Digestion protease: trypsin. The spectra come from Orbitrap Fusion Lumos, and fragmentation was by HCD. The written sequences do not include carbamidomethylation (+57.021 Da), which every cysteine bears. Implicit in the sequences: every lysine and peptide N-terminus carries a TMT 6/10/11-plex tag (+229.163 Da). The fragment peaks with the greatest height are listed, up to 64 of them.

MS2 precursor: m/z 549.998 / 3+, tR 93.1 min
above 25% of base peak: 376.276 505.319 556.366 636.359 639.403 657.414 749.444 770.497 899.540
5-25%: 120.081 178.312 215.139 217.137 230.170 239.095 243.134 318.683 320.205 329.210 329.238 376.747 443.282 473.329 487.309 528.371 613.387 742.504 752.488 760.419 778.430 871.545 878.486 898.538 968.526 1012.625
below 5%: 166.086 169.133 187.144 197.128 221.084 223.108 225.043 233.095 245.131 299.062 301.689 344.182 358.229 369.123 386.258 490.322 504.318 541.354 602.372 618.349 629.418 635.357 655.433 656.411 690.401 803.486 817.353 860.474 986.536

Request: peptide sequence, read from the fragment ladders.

With m/z 549.998 and charge 3+, the precursor has a neutral mass of 1646.972 Da.

y-ion ladder, read starting at the C-terminus, from H2O plus a proton (19.018):
y1 376.276: +357.258 = K(+229.16)
y2 505.319: +129.043 = E
y3 636.359: +131.040 = M
y4 749.444: +113.085 = L/I
y5 878.486: +129.042 = E
Subtracting the last y ion from MH+: 769.49 = a gap, not read here

b ions: N-terminus first, starting mass one proton (1.007):
b1 329.238: +328.231 = V with the terminal +229.16
b2 386.258: +57.020 = G
b3 443.282: +57.024 = G
b4 556.366: +113.084 = L/I
b5 657.414: +101.048 = T
b6 770.497: +113.083 = L/I
b7 899.540: +129.043 = E
b8 1012.625: +113.085 = L/I
How far from the last b ion to MH+ minus water? 617.34 = a gap, not read here

This spectrum was matched to VGGITLEIMEK, which has a computed mass of 1646.968 Da. The masses do not tell L from I, so that choice is not read from the ladders.

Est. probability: 99%
Matched peaks:
899.54  b7
636.36  y3
505.32  y2
657.41  b5
376.28  y1
639.40  b5-18
770.50  b6
556.37  b4
749.44  y4
230.17  cleaved tag
443.28  b3
878.49  y5
1012.63  b8
243.13  int LE
487.31  y2-18
871.55  a7
215.14  int IT
528.37  a4
217.14  int IM-28
742.50  a6
318.68  y3^2+
329.24  b1
752.49  b6-18
860.47  y5-18
629.42  a5
187.14  int IT-28
344.18  int TLE
197.13  int IT-18
386.26  b2
245.13  int IM
618.35  y3-18